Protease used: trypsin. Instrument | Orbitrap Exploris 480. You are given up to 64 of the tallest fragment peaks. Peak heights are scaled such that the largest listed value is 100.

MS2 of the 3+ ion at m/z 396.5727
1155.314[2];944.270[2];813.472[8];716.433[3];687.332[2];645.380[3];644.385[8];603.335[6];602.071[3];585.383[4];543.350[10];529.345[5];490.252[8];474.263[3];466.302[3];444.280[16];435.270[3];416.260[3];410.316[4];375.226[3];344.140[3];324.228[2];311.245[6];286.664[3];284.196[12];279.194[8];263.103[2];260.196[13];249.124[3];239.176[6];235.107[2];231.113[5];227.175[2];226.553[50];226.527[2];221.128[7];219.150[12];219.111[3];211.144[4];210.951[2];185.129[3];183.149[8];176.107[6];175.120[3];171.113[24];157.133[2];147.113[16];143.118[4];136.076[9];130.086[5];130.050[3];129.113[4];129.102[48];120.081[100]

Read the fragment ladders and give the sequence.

Precursor: m/z 396.5727; charge: 3+; neutral mass: 1186.696 Da.

y-ion series, C-terminus onward, starting at 19.018 (water plus a proton):
y1 147.113: +128.095 = K
y2 260.196: +113.083 = L/I
y3 375.226: +115.030 = D
y4 490.252: +115.026 = D
y5 603.335: +113.083 = L/I
y6 716.433: +113.098 = L/I
Subtracting the last y ion from MH+: 471.27 = residues left unassigned

So far the sequence reads [471.27]LLDDLK, with masses in place of the unread parts. L stands for leucine or isoleucine, which have the same mass.

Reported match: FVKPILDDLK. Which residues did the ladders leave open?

471.27: FVKP, 471.285 by calculation
The peptide's calculated mass is 1186.696 Da.

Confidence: secure
Annotation:
147.11  y1
260.20  y2
375.23  y3
490.25  y4
603.34  y5
716.43  y6
585.38  b5
813.47  b7
129.10  y1-H2O
130.09  y1-NH3
219.15  a2
324.23  PIL internal
120.08  imm(F)